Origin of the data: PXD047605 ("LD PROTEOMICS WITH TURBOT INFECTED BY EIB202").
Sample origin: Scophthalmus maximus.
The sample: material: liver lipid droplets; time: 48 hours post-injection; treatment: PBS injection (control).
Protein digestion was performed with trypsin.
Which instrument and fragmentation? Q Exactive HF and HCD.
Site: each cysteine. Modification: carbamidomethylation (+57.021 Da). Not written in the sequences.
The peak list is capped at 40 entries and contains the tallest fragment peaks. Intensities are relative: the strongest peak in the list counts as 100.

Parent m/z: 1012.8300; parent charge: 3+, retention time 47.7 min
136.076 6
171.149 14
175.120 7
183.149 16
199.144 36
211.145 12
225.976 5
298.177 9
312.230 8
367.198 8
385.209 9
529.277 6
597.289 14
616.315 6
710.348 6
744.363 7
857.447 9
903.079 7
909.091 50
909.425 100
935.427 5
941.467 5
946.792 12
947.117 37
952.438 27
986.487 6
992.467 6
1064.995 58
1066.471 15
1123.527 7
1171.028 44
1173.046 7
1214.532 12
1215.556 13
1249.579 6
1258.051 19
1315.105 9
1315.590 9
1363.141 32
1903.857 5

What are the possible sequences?
VVLPLSSPDPQPSSSCVYHEIQSPGAER - high

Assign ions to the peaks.
909.425: y25+++ M+1, 1064.995: y19++, 909.091: y25+++, 1171.028: y21++, 199.144: b2, 1363.141: y25++, 952.438: y17++, 1258.051: y23++, 183.149: internal LP-CO, 171.149: a2, 597.289: internal PLSSPD, 1214.532: y22++, 211.145: internal LP, 385.209: internal PLSS, 298.177: internal PLS, 857.447: y8, 312.230: b3, 1123.527: y10, 175.120: y1, 744.363: y7, 529.277: y5, 136.076: Imm-Y, 616.315: y6, 986.487: y9, 1903.857: y17